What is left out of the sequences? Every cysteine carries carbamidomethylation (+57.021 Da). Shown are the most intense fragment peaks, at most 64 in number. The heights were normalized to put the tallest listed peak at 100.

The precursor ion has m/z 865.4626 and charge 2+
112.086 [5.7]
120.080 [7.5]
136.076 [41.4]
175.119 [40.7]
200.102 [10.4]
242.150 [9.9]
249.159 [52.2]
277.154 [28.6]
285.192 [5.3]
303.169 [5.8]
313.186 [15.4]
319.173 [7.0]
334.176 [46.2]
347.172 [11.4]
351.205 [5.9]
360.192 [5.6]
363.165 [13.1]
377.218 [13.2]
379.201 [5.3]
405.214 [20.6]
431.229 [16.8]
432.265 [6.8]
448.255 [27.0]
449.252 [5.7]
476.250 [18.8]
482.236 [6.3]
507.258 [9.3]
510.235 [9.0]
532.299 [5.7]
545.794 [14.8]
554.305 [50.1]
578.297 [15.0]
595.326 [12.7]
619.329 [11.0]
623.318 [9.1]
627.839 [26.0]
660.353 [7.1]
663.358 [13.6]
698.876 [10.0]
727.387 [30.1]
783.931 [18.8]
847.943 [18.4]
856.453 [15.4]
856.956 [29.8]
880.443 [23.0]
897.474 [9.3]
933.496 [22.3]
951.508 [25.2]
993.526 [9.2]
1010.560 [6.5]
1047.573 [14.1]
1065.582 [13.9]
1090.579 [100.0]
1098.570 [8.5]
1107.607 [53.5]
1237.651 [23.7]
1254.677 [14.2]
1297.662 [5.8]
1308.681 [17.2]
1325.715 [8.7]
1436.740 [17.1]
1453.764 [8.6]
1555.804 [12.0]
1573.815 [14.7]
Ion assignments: 175.119 [y1 +R], 897.474 [y7], 1010.560 [y8 +L], 1107.607 [y9 +P], 554.305 [y9++], 1254.677 [y10 +F], 627.839 [y10++], 1325.715 [y11 +A], 663.358 [y11++], 698.876 [y12++ +A], 1453.764 [y13 +G], 727.387 [y13++], 783.931 [y14++ +L], 277.154 [b2 +YL], 334.176 [b3 +G], 405.214 [b4 +A], 476.250 [b5 +A], 623.318 [b6 +F], 1555.804 [b14], 532.299 [y4-NH3], 660.353 [y5-NH3], 880.443 [y7-NH3], 993.526 [y8-NH3], 1090.579 [y9-NH3], 545.794 [y9-NH3++], 1237.651 [y10-NH3], 619.329 [y10-NH3++], 1308.681 [y11-NH3], 1436.740 [y13-NH3], 249.159 [a2], 377.218 [a4], 448.255 [a5], 595.326 [a6], 856.453 [p-H2O++], 856.956 [p-NH3++], 200.102 [int(QA)], 242.150 [int(LGA)], 313.186 [int(LGAA)], 347.172 [int(QAF)], 363.165 [int(YQA)], 431.229 [int(PLGY)], 510.235 [int(YQAF)], 112.086 [R-NH3 immonium], 120.080 [F immonium], 136.076 [Y immonium]
ID: YLGAAFPLGYQAFRR (prob. 99%)
Molecular formula: C83H120N22O19 | Precursor error: +0.4 ppm | Share of listed intensity explained: 82% | Neutral mass: 1728.911 Da

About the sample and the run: Recorded for this sample: run type: standard. Fragmentation | HCD. No biological sample was used; the peptides were synthesised.